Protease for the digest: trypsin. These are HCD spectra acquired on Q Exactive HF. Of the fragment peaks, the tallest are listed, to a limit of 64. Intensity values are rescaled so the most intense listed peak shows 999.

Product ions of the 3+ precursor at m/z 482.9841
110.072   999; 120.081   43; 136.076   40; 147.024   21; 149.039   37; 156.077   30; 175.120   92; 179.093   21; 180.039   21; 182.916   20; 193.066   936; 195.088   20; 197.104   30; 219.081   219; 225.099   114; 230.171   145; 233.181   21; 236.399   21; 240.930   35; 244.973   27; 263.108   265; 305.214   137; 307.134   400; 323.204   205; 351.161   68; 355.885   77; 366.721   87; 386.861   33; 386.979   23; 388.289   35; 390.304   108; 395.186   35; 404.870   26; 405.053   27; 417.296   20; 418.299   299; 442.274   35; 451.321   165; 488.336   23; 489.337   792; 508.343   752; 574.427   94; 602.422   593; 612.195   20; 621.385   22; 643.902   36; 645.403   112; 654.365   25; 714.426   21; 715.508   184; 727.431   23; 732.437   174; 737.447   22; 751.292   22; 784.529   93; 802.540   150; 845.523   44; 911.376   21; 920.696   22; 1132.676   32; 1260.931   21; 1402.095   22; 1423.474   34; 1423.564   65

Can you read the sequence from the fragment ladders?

The precursor, m/z 482.9841 with charge state 3+, has neutral mass 1445.930 Da.

y ladder, read from the C-terminal end, beginning with water plus a proton (19.018):
y1 451.321: +432.303 = K(+304.21)
y2 508.343: +57.022 = G
y3 645.403: +137.060 = H
y4 732.437: +87.034 = S
y5 845.523: +113.086 = L/I
From the final y ion to the full peptide (MH+): 601.41 = an unread stretch

b-ion ladder, read starting at the N-terminus, from a single proton (1.007):
b1 418.299: +417.292 = L/I with the terminal +304.21
b2 489.337: +71.038 = A
b3 602.422: +113.085 = L/I
b4 715.508: +113.086 = L/I
b5 802.540: +87.032 = S
Gap from the last b ion to MH+ - H2O: 626.39 = an unread stretch

The peptide (+304.21)-IAIISHGK(+304.21) is the match, with a theoretical mass of 1445.922 Da. Telling L from I takes more than these masses.

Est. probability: 99%
Ion assignments: immonium H = 110.072; b2 = 489.337; y2 = 508.343; b3 = 602.422; b1 = 418.299; y3(2+) = 323.204; b4 = 715.508; y4 = 732.437; y1 = 451.321; b5 = 802.540; cleaved tag = 305.214; int. SH = 225.099; y3 = 645.403; a1 = 390.304; a3 = 574.427; b5-18 = 784.529; y4(2+) = 366.721; y5 = 845.523; int. SH-28 = 197.104; y4-18 = 714.426; int. HG = 195.088